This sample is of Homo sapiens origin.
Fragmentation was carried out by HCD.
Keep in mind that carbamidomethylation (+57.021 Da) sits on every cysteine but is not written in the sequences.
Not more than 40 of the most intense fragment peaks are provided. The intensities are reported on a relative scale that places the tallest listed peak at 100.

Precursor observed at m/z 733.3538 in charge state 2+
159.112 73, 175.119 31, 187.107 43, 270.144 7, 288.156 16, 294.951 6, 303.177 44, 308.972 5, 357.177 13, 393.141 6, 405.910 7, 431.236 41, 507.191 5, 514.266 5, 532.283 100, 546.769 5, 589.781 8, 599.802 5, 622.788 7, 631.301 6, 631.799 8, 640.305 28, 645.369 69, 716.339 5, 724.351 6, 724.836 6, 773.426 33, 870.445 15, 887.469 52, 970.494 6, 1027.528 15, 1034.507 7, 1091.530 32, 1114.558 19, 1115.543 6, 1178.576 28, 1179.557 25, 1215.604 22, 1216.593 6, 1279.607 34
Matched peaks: y1 +R (175.119), y2 +Q (303.177), y3 +Q (431.236), y4 +T (532.283), y5 +L (645.369), y6 +Q (773.426), y7 +N (887.469), y8 +M(ox) (1034.507), y9 +G (1091.530), y10++ +S (589.781), y11 +T (1279.607), y11++ (640.305), b2 +SV (187.107), b3 +T (288.156), y7-NH3 (870.445), y9-CH4SO (1027.528), y10-CH4SO (1114.558), y11-CH4SO (1215.604), y11-H2O++ (631.301), y11-NH3++ (631.799), b3-H2O (270.144), b4-H2O (357.177), a2 (159.112), precursor-H2O++ (724.351), precursor-NH3++ (724.836), internal TSGM(ox) (393.141)
Putative peptide: SVTSGM(ox)NQLTQQR
Confidence: 99%
Mods: oxidation on M6; Calculated mass: 1464.6991 Da; Matched intensity: 86%; Backbone bonds with an ion: 11 of 12; Source protein: Mastermind-like protein 2 (MAML2, Q8IZL2); Protein's organism: Homo sapiens